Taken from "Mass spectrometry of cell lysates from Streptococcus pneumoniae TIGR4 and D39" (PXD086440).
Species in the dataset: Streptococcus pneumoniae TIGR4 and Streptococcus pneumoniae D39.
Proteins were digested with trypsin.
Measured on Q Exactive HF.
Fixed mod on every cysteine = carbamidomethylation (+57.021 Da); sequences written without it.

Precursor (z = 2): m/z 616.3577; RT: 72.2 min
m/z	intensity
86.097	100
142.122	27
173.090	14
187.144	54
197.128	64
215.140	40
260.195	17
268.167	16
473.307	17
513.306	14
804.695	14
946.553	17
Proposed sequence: ITASAAMLNVLK [90%]
Formula: C54H98N14O16S | Calculated monoisotopic mass: 1230.7006 Da | Intensity explained: 83% | Bonds covered: 4 of 11 | Protein match: Pyruvate oxidase (spxB, Q54970) | Organism: Streptococcus pneumoniae | Precursor neutral mass: 1230.701 Da | Order not fixed by the main ion series: I1-T2, S4-L8, N9-V10, L11-K12
Fragment matches: imm L/I = 86.097; a(2) = 187.144; b(2)-18 = 197.128; b(2) = 215.140; y(2) = 260.195; b(3)-18 = 268.167; y(4) = 473.307; y(9) = 946.553